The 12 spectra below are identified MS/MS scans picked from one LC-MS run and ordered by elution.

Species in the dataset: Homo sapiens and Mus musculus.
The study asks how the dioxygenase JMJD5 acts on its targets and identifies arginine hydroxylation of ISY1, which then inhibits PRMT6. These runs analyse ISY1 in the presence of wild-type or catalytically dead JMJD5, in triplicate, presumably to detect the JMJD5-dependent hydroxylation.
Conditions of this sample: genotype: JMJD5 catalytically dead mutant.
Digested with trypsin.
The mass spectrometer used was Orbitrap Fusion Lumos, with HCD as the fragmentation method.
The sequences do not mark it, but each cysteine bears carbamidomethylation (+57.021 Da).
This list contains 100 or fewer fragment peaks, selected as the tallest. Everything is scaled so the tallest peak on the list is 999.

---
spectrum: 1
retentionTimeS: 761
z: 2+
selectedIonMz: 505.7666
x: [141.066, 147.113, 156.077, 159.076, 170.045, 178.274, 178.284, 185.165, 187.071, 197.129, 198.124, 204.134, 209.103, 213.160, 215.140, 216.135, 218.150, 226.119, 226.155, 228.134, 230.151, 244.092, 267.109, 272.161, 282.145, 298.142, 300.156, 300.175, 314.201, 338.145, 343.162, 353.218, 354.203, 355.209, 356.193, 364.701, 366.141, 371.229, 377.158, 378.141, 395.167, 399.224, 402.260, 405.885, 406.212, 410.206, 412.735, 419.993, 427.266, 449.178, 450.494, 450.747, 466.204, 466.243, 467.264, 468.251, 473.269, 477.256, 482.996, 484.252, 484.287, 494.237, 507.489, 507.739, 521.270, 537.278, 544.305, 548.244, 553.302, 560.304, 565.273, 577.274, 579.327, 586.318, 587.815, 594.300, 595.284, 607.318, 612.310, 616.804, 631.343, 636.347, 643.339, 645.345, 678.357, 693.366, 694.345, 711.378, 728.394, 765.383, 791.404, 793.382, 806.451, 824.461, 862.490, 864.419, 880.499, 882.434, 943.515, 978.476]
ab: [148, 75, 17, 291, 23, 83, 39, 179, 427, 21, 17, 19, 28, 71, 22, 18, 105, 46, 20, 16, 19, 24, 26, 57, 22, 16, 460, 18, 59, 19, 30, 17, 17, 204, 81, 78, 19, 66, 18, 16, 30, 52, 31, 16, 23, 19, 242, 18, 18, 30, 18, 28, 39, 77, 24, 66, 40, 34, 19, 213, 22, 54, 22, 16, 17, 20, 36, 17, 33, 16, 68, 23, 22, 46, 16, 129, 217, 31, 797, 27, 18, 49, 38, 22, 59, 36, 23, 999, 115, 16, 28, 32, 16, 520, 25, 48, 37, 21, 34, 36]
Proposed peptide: GELVQEHAK - 0.99
Interpreted peaks:
147.113	y1
218.150	y2
355.209	y3
484.252	y4
612.310	y5
711.378	y6
356.193	y6++
824.461	y7
412.735	y7++
477.256	y8++
187.071	b2
300.156	b3
399.224	b4
793.382	b7
864.419	b8
466.243	y4-H2O
594.300	y5-H2O
595.284	y5-NH3
298.142	y5-NH3++
693.366	y6-H2O
806.451	y7-H2O
468.251	y8-H2O++
282.145	b3-H2O
159.076	a2
272.161	a3
371.229	a4
185.165	internal-LV-CO
209.103	internal-HA
213.160	internal-LV
228.134	internal-VQ
267.109	internal-EH
338.145	internal-EHA
377.158	internal-QEH-H2O
395.167	internal-QEH
466.204	internal-QEHA
494.237	internal-VQEH

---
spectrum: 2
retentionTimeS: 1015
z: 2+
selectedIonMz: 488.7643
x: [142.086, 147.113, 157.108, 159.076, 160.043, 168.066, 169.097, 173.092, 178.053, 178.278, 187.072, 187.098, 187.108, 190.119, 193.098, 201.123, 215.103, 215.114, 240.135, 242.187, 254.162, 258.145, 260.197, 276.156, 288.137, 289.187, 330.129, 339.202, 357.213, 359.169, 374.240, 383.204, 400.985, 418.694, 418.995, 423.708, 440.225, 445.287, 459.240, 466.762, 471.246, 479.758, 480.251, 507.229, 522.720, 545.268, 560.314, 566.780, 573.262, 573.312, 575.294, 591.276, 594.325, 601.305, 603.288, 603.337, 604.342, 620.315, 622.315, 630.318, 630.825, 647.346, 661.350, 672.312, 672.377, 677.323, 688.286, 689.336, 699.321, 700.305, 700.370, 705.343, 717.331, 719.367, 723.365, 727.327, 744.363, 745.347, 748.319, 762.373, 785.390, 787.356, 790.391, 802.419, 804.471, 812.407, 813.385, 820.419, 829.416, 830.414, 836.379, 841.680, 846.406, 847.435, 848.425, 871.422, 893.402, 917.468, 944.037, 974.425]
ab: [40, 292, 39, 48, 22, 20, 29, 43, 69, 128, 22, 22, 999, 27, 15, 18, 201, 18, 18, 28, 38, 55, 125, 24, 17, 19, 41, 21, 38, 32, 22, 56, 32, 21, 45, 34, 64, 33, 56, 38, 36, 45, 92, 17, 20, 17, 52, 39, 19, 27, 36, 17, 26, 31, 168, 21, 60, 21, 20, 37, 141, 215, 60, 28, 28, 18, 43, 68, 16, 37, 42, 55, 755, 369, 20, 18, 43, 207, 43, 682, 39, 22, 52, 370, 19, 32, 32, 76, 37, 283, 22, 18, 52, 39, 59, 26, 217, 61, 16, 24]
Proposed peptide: RPEGYNLK - 0.99
Interpreted peaks:
147.113	y1
260.197	y2
374.240	y3
594.325	y5
723.365	y6
820.419	y7
254.162	b2
383.204	b3
440.225	b4
603.288	b5
717.331	b6
359.169	b6++
830.414	b7
242.187	y2-H2O
357.213	y3-NH3
699.321	b6-H2O
700.305	b6-NH3
812.407	b7-H2O
813.385	b7-NH3
575.294	a5
689.336	a6
802.419	a7
479.758	precursor-H2O++
480.251	precursor-NH3++

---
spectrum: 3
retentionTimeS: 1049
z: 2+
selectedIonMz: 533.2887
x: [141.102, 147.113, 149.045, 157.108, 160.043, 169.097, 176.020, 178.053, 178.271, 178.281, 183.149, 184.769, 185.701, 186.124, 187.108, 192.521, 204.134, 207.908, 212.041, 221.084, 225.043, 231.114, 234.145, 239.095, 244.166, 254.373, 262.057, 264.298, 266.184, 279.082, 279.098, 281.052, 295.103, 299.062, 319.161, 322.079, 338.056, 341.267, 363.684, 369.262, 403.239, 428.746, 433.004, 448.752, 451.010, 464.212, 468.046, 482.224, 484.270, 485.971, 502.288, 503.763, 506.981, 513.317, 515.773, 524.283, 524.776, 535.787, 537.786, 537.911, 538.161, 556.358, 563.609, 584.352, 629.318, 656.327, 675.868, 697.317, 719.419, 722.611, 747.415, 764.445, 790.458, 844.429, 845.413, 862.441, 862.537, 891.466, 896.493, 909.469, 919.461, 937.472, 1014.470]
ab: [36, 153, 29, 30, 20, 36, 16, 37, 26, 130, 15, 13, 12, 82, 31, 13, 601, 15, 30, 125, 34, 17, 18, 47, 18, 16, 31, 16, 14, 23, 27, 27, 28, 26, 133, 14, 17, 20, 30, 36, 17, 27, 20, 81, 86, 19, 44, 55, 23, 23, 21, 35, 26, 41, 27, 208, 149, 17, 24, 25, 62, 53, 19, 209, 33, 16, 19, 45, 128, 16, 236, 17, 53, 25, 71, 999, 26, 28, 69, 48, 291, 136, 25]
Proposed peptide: RIVSGAYDGK - 0.99
Interpreted peaks:
147.113	y1
204.134	y2
319.161	y3
482.224	y4
697.317	y7
909.469	y9
369.262	b3
513.317	b5
584.352	b6
747.415	b7
862.441	b8
919.461	b9
186.124	y2-H2O
187.108	y2-NH3
464.212	y4-H2O
844.429	b8-H2O
845.413	b8-NH3
341.267	a3
556.358	a6
719.419	a7
891.466	a9
524.283	precursor-H2O++
524.776	precursor-NH3++
279.098	internal-YD

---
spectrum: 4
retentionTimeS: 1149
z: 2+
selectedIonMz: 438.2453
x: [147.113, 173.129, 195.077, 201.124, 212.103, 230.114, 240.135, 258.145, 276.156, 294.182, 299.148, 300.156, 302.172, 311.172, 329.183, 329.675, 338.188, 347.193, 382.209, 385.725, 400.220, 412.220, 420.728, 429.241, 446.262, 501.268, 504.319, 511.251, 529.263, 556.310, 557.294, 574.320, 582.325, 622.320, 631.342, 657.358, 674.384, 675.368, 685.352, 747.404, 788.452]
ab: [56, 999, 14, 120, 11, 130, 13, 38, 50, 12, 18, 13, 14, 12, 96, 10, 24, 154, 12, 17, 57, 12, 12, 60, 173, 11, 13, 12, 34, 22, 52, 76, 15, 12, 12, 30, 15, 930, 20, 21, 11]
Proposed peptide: SITQVAEK - 0.99
Interpreted peaks:
147.113	y1
276.156	y2
347.193	y3
446.262	y4
574.320	y5
675.368	y6
338.188	y6++
788.452	y7
201.124	b2
302.172	b3
258.145	y2-H2O
329.183	y3-H2O
556.310	y5-H2O
557.294	y5-NH3
657.358	y6-H2O
329.675	y6-NH3++
385.725	y7-H2O++
412.220	b4-H2O
582.325	b6-H2O
173.129	a2
429.241	precursor-H2O++
212.103	internal-TQ-H2O
230.114	internal-TQ
300.156	internal-VAE
400.220	internal-TQVA

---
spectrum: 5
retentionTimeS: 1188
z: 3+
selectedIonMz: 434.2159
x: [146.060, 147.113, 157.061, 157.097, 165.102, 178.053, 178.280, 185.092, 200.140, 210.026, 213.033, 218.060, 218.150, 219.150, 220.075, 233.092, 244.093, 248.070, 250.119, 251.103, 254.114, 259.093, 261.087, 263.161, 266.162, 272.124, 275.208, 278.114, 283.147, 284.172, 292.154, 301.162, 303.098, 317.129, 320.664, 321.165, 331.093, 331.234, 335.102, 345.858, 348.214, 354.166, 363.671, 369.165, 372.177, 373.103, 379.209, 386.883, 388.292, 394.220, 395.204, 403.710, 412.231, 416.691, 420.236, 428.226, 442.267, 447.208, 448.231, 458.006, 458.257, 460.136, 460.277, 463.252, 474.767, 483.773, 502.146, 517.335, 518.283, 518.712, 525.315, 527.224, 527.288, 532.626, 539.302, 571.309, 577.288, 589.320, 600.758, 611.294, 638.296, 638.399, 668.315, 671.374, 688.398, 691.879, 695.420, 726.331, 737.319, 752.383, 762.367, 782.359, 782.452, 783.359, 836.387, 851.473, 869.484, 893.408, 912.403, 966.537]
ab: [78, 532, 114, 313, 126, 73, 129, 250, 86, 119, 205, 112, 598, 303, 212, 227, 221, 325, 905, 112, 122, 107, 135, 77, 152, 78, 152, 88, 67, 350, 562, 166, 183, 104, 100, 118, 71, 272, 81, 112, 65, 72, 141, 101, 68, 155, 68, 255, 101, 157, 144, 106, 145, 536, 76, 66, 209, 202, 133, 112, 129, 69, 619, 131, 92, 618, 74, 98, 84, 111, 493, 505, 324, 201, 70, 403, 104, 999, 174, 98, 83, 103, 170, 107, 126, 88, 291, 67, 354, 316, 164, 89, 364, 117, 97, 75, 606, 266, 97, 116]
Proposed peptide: SCSPSSGIIQHK - 0.99
Interpreted peaks:
147.113	y1
284.172	y2
412.231	y3
525.315	y4
263.161	y4++
638.399	y5
695.420	y6
348.214	y6++
782.452	y7
869.484	y8
966.537	y9
483.773	y9++
527.288	y10++
248.070	b2
335.102	b3
266.162	y2-H2O
394.220	y3-H2O
395.204	y3-NH3
851.473	y8-H2O
474.767	y9-H2O++
518.283	y10-H2O++
220.075	a2
254.114	internal-SPS-H2O
272.124	internal-SPS
379.209	internal-IQH
Another precursor seems to contribute: GSRFYGNELKK (3+), giving y2 275.208, b3 301.162, y3 388.292, b4 448.231, y4 517.335, b5 611.294, b6 668.315, y6 688.398, b7 782.359

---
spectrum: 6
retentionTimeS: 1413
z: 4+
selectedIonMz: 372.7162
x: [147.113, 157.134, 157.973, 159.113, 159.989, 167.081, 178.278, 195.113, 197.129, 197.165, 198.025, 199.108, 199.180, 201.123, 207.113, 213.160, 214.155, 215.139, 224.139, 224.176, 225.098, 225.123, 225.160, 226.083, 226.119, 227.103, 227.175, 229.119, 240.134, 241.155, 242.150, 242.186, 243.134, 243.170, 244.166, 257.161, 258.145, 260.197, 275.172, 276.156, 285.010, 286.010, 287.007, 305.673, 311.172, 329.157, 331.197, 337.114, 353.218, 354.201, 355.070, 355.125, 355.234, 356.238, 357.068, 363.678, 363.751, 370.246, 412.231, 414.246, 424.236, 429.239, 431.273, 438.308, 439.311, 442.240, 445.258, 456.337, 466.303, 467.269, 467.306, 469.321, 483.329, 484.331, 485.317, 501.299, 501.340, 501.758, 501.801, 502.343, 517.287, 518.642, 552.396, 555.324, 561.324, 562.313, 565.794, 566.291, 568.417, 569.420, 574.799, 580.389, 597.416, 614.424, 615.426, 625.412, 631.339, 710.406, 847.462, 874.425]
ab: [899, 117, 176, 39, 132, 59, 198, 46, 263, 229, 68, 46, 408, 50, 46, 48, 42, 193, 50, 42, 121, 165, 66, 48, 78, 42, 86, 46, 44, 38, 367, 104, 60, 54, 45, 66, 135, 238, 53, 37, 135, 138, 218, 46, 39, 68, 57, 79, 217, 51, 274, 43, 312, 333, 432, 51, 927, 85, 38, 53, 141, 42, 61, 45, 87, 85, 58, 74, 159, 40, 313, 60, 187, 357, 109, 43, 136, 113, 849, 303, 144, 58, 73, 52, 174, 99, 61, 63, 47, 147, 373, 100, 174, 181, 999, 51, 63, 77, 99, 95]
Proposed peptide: LLIDSVHARAHQK - 0.99
Interpreted peaks:
147.113	y1
275.172	y2
412.231	y3
710.406	y6
847.462	y7
424.236	y7++
517.287	y9++
574.799	y10++
631.339	y11++
227.175	b2
257.161	y2-H2O
258.145	y2-NH3
565.794	y10-H2O++
566.291	y10-NH3++
199.180	a2

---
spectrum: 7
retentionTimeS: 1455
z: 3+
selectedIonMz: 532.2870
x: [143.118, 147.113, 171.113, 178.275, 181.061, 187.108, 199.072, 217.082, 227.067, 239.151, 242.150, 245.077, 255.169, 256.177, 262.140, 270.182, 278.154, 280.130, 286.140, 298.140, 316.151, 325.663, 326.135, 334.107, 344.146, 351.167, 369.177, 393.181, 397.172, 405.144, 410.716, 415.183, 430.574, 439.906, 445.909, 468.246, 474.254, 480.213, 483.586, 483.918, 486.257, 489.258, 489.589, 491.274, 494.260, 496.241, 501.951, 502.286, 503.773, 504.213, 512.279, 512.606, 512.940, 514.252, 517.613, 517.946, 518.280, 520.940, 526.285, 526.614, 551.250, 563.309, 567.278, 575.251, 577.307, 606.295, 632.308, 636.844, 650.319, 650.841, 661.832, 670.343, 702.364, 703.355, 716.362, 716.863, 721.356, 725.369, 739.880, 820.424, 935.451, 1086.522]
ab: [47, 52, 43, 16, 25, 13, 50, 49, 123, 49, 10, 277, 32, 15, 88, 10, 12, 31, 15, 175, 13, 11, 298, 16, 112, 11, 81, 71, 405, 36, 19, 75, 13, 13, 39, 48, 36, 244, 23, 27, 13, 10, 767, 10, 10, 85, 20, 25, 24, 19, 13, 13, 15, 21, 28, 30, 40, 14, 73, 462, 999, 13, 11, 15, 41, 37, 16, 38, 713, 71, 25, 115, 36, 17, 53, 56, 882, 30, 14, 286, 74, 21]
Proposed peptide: VRPRPTCRFFMK - 0.90
Interpreted peaks:
147.113	y1
278.154	y2
1086.522	y8
670.343	y10++
256.177	b2
255.169	b4++
661.832	y10-NH3++
739.880	y11-NH3++
239.151	b2-NH3
503.773	b8-NH3++
577.307	b9-NH3++
650.841	b10-NH3++
716.362	b11-NH3++
526.285	precursor-H2O+++
526.614	precursor-NH3+++
716.863	b11-NH3++ isotope
Another precursor seems to contribute: EDVAVASMDK (2+), giving b2 245.077, y2 262.140, b3 344.146, y3 393.181, b4 415.183, y4 480.213, b5 514.252, y5 551.250, y6 650.319, y7 721.356, y8 820.424, y9 935.451

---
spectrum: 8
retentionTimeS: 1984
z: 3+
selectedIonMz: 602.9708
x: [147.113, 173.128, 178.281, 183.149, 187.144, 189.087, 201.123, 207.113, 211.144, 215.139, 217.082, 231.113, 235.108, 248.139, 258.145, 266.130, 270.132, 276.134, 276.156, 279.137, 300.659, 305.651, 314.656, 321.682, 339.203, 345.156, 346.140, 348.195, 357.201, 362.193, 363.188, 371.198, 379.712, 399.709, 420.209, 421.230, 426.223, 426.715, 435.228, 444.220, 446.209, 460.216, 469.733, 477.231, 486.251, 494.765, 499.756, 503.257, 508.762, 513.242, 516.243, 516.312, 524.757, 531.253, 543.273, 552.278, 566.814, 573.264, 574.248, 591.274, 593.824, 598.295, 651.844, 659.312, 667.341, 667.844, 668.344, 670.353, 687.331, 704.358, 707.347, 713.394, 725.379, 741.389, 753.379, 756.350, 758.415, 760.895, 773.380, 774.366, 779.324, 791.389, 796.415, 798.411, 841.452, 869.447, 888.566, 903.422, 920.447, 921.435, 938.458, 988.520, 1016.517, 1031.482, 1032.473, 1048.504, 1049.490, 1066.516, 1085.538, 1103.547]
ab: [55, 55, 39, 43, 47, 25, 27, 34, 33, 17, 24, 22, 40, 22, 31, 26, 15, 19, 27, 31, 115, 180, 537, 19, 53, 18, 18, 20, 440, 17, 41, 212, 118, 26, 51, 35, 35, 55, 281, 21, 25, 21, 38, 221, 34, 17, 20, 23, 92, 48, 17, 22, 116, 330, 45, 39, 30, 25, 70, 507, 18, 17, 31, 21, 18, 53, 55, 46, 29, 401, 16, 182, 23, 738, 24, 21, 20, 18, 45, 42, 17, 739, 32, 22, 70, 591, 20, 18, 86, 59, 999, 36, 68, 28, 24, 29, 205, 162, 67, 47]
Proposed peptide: ASRESPLQFSLNGGSEK - 0.99
Interpreted peaks:
147.113	y1
276.156	y2
363.188	y3
420.209	y4
477.231	y5
591.274	y6
704.358	y7
791.389	y8
938.458	y9
469.733	y9++
1066.516	y10
444.220	b4
531.253	b5
266.130	b5++
314.656	b6++
741.389	b7
371.198	b7++
869.447	b8
435.228	b8++
1016.517	b9
508.762	b9++
1103.547	b10
552.278	b10++
258.145	y2-H2O
573.264	y6-H2O
574.248	y6-NH3
687.331	y7-NH3
773.380	y8-H2O
774.366	y8-NH3
920.447	y9-H2O
921.435	y9-NH3
1048.504	y10-H2O
1049.490	y10-NH3
524.757	y10-H2O++
513.242	b5-H2O
305.651	b6-H2O++
362.193	b7-H2O++
426.223	b8-H2O++
426.715	b8-NH3++
499.756	b9-H2O++
1085.538	b10-H2O
543.273	b10-H2O++
503.257	a5
713.394	a7
841.452	a8
988.520	a9
173.128	internal-SL-CO
183.149	internal-PL-CO
189.087	internal-ES-CO
201.123	internal-SL
207.113	internal-FS-CO
211.144	internal-PL
217.082	internal-ES
235.108	internal-FS
248.139	internal-QF-CO
276.134	internal-QF
339.203	internal-PLQ
460.216	internal-SRES

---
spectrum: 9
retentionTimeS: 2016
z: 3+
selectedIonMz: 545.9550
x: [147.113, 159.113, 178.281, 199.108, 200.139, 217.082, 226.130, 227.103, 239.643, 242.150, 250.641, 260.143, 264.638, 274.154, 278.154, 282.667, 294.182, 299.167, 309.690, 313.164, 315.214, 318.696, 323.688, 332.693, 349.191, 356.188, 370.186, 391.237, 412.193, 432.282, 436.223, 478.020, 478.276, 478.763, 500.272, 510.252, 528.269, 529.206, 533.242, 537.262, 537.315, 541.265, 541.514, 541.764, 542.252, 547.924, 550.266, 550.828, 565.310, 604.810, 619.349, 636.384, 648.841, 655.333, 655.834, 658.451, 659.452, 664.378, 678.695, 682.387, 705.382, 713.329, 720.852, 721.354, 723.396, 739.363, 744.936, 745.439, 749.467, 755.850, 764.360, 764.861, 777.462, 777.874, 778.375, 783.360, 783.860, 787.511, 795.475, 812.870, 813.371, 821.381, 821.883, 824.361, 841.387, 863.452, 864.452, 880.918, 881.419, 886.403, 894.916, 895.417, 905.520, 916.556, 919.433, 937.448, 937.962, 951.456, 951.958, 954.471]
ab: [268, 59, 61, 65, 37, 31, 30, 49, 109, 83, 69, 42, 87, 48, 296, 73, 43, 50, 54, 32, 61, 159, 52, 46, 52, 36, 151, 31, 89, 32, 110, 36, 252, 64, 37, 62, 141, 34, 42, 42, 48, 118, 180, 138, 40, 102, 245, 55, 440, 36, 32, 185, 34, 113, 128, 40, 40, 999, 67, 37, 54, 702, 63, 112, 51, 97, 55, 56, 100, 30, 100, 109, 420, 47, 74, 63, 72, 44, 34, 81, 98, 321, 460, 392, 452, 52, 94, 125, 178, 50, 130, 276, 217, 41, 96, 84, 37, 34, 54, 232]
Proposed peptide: EPLRSVLQYNSAMK - 0.99
Interpreted peaks:
147.113	y1
278.154	y2
349.191	y3
436.223	y4
550.266	y5
713.329	y6
841.387	y7
954.471	y8
648.841	y11++
705.382	y12++
227.103	b2
682.387	b6
795.475	b7
260.143	y2-H2O
533.242	y5-NH3
824.361	y7-NH3
412.193	y7-H2O++
937.448	y8-NH3
478.276	b4-H2O
239.643	b4-H2O++
565.310	b5-H2O
664.378	b6-H2O
332.693	b6-H2O++
777.462	b7-H2O
905.520	b8-H2O
199.108	a2
242.150	internal-LQ

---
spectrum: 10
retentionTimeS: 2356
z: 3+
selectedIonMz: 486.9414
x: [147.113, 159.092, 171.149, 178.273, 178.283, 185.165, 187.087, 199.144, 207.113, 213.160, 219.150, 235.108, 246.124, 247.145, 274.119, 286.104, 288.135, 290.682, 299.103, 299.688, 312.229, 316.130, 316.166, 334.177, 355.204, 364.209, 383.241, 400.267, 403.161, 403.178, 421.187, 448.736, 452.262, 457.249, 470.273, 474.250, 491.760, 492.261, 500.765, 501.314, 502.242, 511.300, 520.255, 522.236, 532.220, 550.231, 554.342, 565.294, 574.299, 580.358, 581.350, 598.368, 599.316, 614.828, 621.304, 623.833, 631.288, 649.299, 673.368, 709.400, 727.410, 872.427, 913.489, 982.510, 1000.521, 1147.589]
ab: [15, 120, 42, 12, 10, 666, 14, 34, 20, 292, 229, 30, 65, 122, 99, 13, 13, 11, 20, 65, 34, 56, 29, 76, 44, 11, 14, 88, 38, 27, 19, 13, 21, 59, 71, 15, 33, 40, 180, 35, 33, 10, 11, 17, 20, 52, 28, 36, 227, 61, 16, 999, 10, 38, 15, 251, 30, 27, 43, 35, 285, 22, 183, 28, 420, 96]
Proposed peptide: LVVFSWEPTPRK - 0.99
Interpreted peaks:
147.113	y1
400.267	y3
501.314	y4
598.368	y5
299.688	y5++
727.410	y6
364.209	y6++
913.489	y7
457.249	y7++
1000.521	y8
500.765	y8++
1147.589	y9
574.299	y9++
623.833	y10++
673.368	y11++
213.160	b2
312.229	b3
383.241	y3-NH3
580.358	y5-H2O
290.682	y5-H2O++
709.400	y6-H2O
355.204	y6-H2O++
448.736	y7-NH3++
982.510	y8-H2O
491.760	y8-H2O++
565.294	y9-H2O++
614.828	y10-H2O++
185.165	a2
171.149	internal-VV-CO
199.144	internal-VV
207.113	internal-FS-CO
219.150	internal-VF-CO
235.108	internal-FS
246.124	internal-SW-CO
247.145	internal-VF
274.119	internal-SW
288.135	internal-WE-CO
316.130	internal-WE
316.166	internal-VFS-H2O
334.177	internal-VFS
403.161	internal-SWE
403.178	internal-FSW-H2O
421.187	internal-FSW
452.262	internal-PTPR
520.255	internal-VFSW
550.231	internal-FSWE
159.092	immonium W
492.261	y8-H2O++ isotope

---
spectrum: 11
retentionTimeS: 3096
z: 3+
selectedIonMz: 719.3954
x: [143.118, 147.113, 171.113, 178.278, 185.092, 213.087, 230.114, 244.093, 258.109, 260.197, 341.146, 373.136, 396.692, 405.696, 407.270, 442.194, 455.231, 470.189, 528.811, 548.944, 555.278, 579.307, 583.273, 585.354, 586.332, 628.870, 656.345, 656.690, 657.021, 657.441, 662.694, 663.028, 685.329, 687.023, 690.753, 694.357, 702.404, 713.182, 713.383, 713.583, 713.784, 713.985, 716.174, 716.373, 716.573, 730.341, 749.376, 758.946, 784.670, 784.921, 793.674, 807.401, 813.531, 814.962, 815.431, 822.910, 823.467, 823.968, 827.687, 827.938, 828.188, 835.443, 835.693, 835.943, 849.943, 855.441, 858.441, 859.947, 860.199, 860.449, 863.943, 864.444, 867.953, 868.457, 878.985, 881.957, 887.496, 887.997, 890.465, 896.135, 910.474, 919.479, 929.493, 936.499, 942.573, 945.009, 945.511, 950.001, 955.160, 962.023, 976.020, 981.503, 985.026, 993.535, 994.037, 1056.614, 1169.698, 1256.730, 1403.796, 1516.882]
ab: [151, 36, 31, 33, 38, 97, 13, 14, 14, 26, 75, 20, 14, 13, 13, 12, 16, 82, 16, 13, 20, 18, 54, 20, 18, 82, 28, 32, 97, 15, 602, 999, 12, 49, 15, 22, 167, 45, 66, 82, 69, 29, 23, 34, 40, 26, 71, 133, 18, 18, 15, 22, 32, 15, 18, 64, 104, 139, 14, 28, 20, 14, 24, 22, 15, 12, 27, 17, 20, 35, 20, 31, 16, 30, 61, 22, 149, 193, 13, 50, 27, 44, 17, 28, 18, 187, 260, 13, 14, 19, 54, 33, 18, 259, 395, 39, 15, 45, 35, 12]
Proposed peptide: GLPDQELFSLNEGVRQLLK - 0.99
Interpreted peaks:
147.113	y1
260.197	y2
657.441	y5
813.531	y7
407.270	y7++
942.573	y8
1056.614	y9
528.811	y9++
1169.698	y10
585.354	y10++
1256.730	y11
628.870	y11++
1403.796	y12
702.404	y12++
1516.882	y13
758.946	y13++
823.467	y14++
887.496	y15++
945.009	y16++
993.535	y17++
662.694	y17+++
171.113	b2
814.962	y14-NH3++
878.985	y15-NH3++
936.499	y16-NH3++
985.026	y17-NH3++
143.118	a2
341.146	internal-PDQ
373.136	internal-DQE
470.189	internal-PDQE
583.273	internal-PDQEL
730.341	internal-PDQELF
663.028	y17+++ isotope
823.968	y14++ isotope
887.997	y15++ isotope
945.511	y16++ isotope
994.037	y17++ isotope

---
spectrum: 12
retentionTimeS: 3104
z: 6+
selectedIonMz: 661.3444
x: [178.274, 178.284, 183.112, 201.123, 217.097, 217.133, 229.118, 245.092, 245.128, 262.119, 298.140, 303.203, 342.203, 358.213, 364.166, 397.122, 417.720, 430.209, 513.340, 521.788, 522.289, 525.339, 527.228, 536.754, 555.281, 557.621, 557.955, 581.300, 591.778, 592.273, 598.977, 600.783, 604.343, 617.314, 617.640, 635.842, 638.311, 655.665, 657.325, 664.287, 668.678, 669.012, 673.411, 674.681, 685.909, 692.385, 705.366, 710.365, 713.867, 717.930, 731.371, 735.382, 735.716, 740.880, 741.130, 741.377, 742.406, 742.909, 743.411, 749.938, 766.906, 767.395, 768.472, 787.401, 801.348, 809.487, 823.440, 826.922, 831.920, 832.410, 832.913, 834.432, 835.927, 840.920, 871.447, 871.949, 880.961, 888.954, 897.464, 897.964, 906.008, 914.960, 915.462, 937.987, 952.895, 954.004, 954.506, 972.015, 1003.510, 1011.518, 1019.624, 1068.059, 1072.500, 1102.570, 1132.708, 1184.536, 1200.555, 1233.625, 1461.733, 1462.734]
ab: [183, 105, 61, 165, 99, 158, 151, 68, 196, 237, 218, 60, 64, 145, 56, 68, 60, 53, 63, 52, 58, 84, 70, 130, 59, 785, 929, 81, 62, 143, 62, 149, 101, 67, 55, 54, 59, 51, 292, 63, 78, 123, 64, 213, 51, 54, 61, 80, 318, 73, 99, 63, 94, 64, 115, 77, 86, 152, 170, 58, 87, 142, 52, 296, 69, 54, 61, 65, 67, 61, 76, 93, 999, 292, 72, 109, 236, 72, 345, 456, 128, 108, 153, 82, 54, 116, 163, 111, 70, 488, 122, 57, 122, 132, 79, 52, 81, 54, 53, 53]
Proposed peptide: FNSVIPVRSGHEDLELLDLSAPFLIQGTIHHYGCK - 0.99
Interpreted peaks:
364.166	y3
527.228	y4
664.287	y5
801.348	y6
1072.500	y9
536.754	y9++
1200.555	y10
600.783	y10++
657.325	y11++
713.867	y12++
787.401	y13++
835.927	y14++
557.621	y14+++
871.447	y15++
581.300	y15+++
914.960	y16++
1102.570	y29+++
262.119	b2
840.920	b15++
897.464	b16++
954.004	b17++
1011.518	b18++
674.681	b18+++
1068.059	b19++
591.778	y10-H2O++
592.273	y10-NH3++
826.922	y14-H2O++
245.092	b2-NH3
430.209	b4-H2O
767.395	b14-H2O++
831.920	b15-H2O++
832.410	b15-NH3++
888.954	b16-NH3++
183.112	internal-LS-H2O
201.123	internal-LS
217.133	internal-PF-CO
229.118	internal-DL
245.128	internal-PF
342.203	internal-LLD
358.213	internal-PFL
557.955	y14+++ isotope
832.913	b15-NH3++ isotope
871.949	y15++ isotope
897.964	b16++ isotope
915.462	y16++ isotope
954.506	b17++ isotope